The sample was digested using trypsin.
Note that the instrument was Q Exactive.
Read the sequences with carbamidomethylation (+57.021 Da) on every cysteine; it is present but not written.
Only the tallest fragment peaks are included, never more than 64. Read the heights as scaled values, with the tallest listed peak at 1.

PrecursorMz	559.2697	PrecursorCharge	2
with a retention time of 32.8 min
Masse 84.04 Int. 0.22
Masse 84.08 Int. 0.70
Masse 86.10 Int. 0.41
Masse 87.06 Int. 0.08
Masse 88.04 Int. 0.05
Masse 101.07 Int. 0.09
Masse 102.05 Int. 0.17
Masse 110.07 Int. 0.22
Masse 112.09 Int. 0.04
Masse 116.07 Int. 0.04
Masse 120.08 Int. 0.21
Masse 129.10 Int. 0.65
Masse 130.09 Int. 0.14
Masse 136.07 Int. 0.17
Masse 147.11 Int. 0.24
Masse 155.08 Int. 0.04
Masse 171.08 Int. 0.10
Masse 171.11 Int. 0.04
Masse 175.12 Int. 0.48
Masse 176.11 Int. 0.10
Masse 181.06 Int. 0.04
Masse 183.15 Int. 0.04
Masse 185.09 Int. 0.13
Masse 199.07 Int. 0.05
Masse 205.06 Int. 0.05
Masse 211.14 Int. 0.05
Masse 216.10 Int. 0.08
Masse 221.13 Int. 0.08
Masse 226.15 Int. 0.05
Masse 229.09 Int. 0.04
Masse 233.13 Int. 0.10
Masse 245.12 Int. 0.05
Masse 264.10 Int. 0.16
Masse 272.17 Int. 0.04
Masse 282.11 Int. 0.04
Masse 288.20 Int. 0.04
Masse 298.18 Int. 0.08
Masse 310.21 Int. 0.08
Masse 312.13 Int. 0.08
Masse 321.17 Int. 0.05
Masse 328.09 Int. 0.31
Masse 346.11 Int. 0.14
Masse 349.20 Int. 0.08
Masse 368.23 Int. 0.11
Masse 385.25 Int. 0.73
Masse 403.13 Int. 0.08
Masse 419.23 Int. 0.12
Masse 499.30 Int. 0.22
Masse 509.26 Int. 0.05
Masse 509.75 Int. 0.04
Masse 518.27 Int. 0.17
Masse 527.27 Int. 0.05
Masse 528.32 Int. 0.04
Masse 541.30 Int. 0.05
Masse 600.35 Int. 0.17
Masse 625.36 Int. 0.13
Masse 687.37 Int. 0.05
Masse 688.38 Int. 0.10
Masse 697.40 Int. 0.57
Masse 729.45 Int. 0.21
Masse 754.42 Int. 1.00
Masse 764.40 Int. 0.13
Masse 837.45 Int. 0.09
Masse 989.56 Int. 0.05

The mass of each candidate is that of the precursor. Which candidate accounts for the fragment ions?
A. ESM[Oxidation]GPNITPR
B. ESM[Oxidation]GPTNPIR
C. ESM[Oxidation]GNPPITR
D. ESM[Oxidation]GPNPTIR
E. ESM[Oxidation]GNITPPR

It is B, ESM[Oxidation]GPTNPIR. b and y ions matched to peaks: 6 for A, 8 for B, 4 for C, 6 for D and 5 for E.

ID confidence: 99%
Fragment matches:
imm(E-H2O) 84.04
imm(L/I) 86.10
imm(N) 87.06
a1 102.05
imm(R-NH3) 112.09
internal-GP 155.08
y1 175.12
internal-PI-CO 183.15
b2-H2O 199.07
internal-M[Oxidation]G 205.06
internal-PI 211.14
internal-TN 216.10
y2 288.20
b3-H2O 346.11
y6^2 349.20
y3-NH3 368.23
y3 385.25
b4-H2O 403.13
y4 499.30
precursor-CH4SO^2 527.27
y5 600.35
y6 697.40
y7 754.42
y8-CH4SO 837.45